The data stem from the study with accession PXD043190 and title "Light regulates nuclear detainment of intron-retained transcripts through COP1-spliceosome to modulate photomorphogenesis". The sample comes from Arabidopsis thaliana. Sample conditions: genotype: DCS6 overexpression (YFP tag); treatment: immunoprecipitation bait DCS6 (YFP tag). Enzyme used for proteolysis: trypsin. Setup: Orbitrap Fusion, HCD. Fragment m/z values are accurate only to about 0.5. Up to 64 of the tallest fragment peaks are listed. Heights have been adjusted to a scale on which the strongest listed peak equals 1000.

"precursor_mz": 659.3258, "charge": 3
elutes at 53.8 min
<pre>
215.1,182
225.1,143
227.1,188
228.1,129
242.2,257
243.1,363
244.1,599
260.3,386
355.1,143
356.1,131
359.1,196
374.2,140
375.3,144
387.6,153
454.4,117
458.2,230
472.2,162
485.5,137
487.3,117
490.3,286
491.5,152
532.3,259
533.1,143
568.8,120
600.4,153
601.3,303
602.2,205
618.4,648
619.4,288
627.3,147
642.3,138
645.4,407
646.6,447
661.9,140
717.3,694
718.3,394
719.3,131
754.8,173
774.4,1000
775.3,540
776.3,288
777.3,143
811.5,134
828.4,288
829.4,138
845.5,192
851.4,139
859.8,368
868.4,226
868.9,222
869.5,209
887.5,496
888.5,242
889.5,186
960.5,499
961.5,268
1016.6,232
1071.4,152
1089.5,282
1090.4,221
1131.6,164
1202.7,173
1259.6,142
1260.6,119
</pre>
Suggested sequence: KGMSQLELEDQVQDDLK
Estimated confidence: 99%
Calculated monoisotopic mass: 1974.9568 Da
Matched intensity: 55%
Bond coverage: 11 of 16
Neutral mass: 1974.956 Da
Fragment assignments:
  260.3 y2
  375.3 y3
  490.3 y4
  618.4 y5
  717.3 y6
  845.5 y7
  960.5 y8
  1089.5 y9
  1202.7 y10
  532.3 b5
  645.4 b6
  774.4 b7
  887.5 b8
  1016.6 b9
  1131.6 b10
  1259.6 b11
  242.2 y2-H2O
  828.4 y7-NH3
  627.3 b6-H2O
  619.4 y5 13C
  718.3 y6 13C
  775.3 b7 13C
  829.4 y7-NH3 13C
  888.5 b8 13C
  961.5 y8 13C
  1090.4 y9 13C
  1260.6 b11 13C